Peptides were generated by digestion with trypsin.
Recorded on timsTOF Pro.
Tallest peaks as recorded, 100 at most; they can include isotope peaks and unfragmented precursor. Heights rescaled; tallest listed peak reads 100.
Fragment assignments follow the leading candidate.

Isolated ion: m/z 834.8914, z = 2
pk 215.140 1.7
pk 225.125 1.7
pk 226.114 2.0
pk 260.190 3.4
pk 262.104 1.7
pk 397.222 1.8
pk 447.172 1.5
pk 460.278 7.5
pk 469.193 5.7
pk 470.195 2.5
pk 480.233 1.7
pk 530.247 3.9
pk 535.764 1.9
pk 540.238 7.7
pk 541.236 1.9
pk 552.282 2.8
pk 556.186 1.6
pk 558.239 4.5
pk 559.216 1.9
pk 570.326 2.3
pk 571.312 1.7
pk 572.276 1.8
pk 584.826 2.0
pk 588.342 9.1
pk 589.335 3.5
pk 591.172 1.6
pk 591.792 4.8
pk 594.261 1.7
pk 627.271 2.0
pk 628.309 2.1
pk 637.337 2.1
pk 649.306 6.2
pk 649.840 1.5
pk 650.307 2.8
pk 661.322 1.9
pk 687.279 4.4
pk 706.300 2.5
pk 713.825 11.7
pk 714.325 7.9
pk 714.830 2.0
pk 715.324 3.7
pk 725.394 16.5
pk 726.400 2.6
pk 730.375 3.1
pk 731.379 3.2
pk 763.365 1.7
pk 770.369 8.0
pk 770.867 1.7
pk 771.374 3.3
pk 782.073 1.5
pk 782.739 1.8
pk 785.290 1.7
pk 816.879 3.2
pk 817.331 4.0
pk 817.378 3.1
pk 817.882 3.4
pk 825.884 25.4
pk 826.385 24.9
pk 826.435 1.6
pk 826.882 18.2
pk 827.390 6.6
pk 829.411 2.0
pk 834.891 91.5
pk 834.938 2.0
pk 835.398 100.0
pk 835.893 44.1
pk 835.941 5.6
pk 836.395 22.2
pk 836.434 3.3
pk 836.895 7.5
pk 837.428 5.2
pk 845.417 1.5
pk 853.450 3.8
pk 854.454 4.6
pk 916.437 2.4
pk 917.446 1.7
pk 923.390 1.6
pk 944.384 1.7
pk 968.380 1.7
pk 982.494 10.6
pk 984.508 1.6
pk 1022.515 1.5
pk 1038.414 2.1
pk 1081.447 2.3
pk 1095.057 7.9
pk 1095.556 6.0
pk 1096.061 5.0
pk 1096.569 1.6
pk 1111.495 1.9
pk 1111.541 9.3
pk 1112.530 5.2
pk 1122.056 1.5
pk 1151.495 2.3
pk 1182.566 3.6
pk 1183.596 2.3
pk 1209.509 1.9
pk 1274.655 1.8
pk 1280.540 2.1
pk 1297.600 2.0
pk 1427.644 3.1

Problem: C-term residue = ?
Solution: Lysine, K.

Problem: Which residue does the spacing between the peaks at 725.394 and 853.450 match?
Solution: The residue matching the gap of 128.056 is glutamine (Q), residue mass 128.059.

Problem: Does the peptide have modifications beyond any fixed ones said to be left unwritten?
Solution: No modification to report.

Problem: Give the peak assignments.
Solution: 460.278 = y4; 588.342 = y5 +Q; 725.394 = y6 +H; 853.450 = y7 +Q; 982.494 = y8 +E; 1111.541 = y9 +E; 1182.566 = y10 +A; 591.792 = y10++; 1297.600 = y11 +D; 649.306 = y11++; 713.825 = y12++ +E; 770.369 = y13++ +L; 558.239 = b5; 687.279 = b6 +E; 944.384 = b8 +EQ; 1081.447 = b9 +H; 1209.509 = b10 +Q; 1280.540 = b11 +A; 570.326 = y5-H2O; 571.312 = y5-NH3; 225.125 = b2-H2O; 469.193 = b4-H2O; 540.238 = b5-H2O; 215.140 = a2; 530.247 = a5; 825.884 = precursor-H2O++; 834.891 = precursor++; 470.195 = b4-H2O M+1; 541.236 = b5-H2O M+1; 714.325 = y12++ M+1; 714.830 = y12++ M+2; 726.400 = y6 M+1; 770.867 = y13++ M+1; 826.385 = precursor-H2O++ M+1; 826.882 = precursor-H2O++ M+2; 827.390 = precursor-H2O++ M+3; 835.398 = precursor++ M+1; 835.893 = precursor++ M+2; 836.395 = precursor++ M+3

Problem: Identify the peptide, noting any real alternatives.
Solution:
  ELEDAEEQHQAEIK (almost certain)

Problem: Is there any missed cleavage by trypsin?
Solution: None were missed.

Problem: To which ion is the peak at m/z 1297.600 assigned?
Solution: That peak, m/z 1297.600, is y11: the last 11 residues (DAEEQHQAEIK), charge 1+.

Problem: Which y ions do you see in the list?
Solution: y4, y5, y6, y7, y8, y9, y10, y11, y12 and y13.